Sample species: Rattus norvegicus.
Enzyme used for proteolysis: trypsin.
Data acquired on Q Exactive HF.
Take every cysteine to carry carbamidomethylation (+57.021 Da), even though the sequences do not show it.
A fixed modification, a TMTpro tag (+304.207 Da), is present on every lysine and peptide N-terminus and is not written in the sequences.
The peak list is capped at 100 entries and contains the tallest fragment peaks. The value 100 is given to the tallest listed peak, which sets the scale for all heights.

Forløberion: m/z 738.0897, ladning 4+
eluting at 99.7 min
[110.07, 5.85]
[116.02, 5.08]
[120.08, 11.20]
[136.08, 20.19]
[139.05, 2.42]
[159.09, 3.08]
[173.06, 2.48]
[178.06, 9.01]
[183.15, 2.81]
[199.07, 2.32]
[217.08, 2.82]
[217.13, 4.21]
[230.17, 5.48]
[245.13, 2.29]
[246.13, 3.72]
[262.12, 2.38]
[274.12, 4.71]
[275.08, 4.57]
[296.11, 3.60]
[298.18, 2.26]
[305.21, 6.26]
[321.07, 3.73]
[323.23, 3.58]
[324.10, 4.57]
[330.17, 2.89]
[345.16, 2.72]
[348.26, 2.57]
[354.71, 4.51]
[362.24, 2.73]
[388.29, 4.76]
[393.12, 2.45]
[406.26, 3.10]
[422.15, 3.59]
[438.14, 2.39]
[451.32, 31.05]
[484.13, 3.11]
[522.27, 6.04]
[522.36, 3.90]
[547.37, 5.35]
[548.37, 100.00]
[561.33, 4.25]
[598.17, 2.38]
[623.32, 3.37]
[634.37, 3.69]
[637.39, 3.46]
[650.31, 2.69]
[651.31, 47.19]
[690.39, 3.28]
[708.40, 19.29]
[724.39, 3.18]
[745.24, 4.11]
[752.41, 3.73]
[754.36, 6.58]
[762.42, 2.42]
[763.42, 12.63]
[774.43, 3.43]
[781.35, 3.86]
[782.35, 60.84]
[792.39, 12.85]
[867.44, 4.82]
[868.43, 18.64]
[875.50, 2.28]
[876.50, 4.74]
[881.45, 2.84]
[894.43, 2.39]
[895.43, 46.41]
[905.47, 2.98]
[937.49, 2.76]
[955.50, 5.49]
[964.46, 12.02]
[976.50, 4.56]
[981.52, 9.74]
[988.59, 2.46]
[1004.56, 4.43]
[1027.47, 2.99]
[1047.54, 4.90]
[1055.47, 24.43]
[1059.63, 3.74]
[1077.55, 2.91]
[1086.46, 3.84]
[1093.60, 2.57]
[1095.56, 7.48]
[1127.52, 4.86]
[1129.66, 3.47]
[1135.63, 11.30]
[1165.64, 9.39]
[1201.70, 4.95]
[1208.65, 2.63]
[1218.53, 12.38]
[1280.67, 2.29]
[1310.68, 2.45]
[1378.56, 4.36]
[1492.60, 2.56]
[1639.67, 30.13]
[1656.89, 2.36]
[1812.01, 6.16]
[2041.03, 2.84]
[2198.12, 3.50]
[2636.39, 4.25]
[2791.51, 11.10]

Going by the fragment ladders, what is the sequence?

Precursor record: m/z 738.0897 | charge 4+ | neutral mass 2948.330 Da.

We read the y series from the C-terminus, starting from water plus a proton (19.018):
y1 451.32: +432.30 = K(+304.21)
y2 548.37: +97.05 = P
y3 708.40: +160.03 = C(+57.02)
y4 868.43: +160.03 = C(+57.02)
y5 981.52: +113.09 = L/I
y 1310.68: +329.16 = a gap that this step does not resolve
Mass difference, last y ion to MH+: 1638.66 = a gap that this step does not resolve

b series, read from the N-terminus, beginning at a proton (1.007):
b1 362.24: +361.23 = G with the terminal +304.21
b2 522.27: +160.03 = C(+57.02)
b3 651.31: +129.04 = E
b4 782.35: +131.04 = M
b5 895.43: +113.08 = L/I
b6 1055.47: +160.04 = C(+57.02)
b7 1218.53: +163.06 = Y
b8 1378.56: +160.03 = C(+57.02)
b9 1492.60: +114.04 = N
b10 1639.67: +147.07 = F

Sequence with mass gaps: GCEMLCYCNF(329.16 Da)LCCPK. Each L may be isoleucine.

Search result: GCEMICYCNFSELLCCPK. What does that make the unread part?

329.16: SEL, 329.159 by calculation
Whole peptide: calculated 2948.332 Da, measured 2948.330.

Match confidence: firm
Fragment assignments: y1 +K (451.32), y2 +P (548.37), y3 +C (708.40), y3^2+ (354.71), y4 +C (868.43), y5 +L (981.52), y8 +SEL (1310.68), b1 +G (362.24), b2 +C (522.27), b3 +E (651.31), b4 +M (782.35), b5 +I (895.43), b6 +C (1055.47), b7 +Y (1218.53), b8 +C (1378.56), b9 +N (1492.60), b10 +F (1639.67), y3-H2O (690.39), a3 (623.32), a4 (754.36), a5 (867.44), a6 (1027.47), internal SE-H2O (199.07), internal SE (217.08), internal IC-CO (246.13), internal NF (262.12), internal IC (274.12), internal CN (275.08), internal CY-CO (296.11), internal CC (321.07), internal CY (324.10), internal SEL (330.17), internal CNF (422.15), internal YCN (438.14), internal CYC (484.13), internal CYCN (598.17), imm. F (120.08), imm. Y (136.08), intact tag (305.21)